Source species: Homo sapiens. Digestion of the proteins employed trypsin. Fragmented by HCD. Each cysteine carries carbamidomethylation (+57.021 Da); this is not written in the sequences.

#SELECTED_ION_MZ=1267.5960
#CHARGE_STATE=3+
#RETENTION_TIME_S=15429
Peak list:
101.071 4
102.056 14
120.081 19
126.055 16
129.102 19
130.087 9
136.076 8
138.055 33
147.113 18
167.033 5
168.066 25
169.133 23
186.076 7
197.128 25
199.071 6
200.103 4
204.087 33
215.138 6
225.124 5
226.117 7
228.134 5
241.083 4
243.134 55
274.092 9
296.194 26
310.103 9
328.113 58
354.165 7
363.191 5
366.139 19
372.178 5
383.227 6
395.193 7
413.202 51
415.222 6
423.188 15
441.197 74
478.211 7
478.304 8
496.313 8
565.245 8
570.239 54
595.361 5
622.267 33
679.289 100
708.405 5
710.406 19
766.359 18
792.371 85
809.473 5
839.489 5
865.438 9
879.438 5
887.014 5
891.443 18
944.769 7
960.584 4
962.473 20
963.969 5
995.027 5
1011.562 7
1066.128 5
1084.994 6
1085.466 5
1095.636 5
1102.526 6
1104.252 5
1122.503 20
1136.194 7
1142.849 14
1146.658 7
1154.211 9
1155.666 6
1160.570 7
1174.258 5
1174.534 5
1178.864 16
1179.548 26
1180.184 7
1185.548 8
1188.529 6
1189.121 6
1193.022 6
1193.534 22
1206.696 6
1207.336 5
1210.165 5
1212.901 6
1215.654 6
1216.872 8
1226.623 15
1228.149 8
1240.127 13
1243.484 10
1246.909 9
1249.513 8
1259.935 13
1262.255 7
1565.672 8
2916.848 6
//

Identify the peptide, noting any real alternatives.
[Gln->pyro-Glu]-QSELEPVVSLVDVLEEDEELENEACAVLGGSDSEK
Reliability: very high, 99%

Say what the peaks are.
101.071,imm(Q)
102.056,imm(E)
129.102,y1-H2O
130.087,y1-NH3
147.113,y1
169.133,internal PV-CO
197.128,internal PV
199.071,b2
215.138,internal EL-CO
225.124,internal EL-H2O
228.134,internal LGG
243.134,internal EL
296.194,internal PVV
310.103,b3-H2O
328.113,b3
354.165,internal ELE-H2O
372.178,internal ELE
383.227,internal PVVS
413.202,a4
423.188,b4-H2O
441.197,b4
478.211,y4
496.313,internal PVVSL
565.245,y5
570.239,b5
622.267,y6
679.289,y7
766.359,b7
792.371,y8
891.443,y9
962.473,y10
1122.503,y11
1193.534,y12
1565.672,y15

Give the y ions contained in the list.
y1, y4, y5, y6, y7, y8, y9, y10, y11, y12 and y15.

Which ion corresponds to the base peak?
Peak m/z 679.289 -> y7: the last 7 residues (GGSDSEK), charge 1+.

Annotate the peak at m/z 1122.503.
The ion observed at m/z 1122.503 is y11. It represents the last 11 residues (CAVLGGSDSEK), charge 1+.